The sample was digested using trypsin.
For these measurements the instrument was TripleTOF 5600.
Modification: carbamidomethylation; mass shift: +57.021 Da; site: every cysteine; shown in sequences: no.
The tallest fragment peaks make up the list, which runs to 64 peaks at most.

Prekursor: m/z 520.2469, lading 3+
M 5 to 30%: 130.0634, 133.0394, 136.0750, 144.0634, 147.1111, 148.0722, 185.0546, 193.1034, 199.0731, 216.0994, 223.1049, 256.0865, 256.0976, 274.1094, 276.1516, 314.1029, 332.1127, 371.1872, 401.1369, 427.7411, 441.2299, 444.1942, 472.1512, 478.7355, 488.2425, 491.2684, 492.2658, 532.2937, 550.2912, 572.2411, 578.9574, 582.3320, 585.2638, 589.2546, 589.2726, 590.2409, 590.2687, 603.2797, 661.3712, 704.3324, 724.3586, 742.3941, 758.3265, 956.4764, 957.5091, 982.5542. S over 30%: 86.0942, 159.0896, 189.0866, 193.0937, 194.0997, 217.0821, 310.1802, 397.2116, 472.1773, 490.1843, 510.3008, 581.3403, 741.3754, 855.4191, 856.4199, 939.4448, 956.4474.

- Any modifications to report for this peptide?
  None.

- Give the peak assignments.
  147.1111: y1 +K
310.1802: y2 +Y
397.2116: y3 +S
510.3008: y4 +L
581.3403: y5 +A
741.3754: y6 +C
371.1872: y6++
855.4191: y7 +N
956.4474: y8 +T
478.7355: y8++
217.0821: b2 +DT
332.1127: b3 +D
490.1843: b5 +SA
603.2797: b6 +I
704.3324: b7 +T
939.4448: y8-NH3
199.0731: b2-H2O
314.1029: b3-H2O
401.1369: b4-H2O
472.1773: b5-H2O
585.2638: b6-H2O
189.0866: a2
216.0994: int(TN)
86.0942: imm L/I
136.0750: imm Y

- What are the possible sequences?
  {"DTDSAITNCALSYK": "very strong, 99%"}

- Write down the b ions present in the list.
  b2, b3, b5, b6 and b7.

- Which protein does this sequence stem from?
  Tenascin (TNC, P24821), residues 2128 to 2141.